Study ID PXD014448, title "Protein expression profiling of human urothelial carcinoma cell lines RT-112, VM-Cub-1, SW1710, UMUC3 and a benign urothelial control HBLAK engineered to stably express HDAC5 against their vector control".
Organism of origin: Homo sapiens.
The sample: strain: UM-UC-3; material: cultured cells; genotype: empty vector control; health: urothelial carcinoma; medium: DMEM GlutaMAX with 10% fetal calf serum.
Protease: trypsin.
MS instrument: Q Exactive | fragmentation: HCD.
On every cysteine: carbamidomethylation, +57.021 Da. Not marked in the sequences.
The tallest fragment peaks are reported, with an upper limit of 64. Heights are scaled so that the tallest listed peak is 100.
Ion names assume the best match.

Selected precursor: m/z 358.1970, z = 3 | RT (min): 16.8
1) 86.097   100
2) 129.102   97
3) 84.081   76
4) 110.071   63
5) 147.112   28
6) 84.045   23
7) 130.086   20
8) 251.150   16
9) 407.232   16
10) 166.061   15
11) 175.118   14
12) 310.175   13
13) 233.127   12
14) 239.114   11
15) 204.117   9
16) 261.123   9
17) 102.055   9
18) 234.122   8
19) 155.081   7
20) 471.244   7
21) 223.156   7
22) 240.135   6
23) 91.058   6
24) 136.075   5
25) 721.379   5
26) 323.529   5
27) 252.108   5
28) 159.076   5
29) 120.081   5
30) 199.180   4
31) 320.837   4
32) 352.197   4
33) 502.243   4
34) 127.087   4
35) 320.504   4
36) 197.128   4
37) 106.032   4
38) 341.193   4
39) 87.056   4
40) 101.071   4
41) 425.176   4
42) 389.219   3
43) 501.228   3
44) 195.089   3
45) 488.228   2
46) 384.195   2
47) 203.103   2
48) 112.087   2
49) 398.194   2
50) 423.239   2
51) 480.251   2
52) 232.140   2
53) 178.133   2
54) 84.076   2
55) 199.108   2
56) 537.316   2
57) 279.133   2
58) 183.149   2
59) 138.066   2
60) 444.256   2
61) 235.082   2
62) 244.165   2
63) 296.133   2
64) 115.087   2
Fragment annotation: none made
Top hit: not identified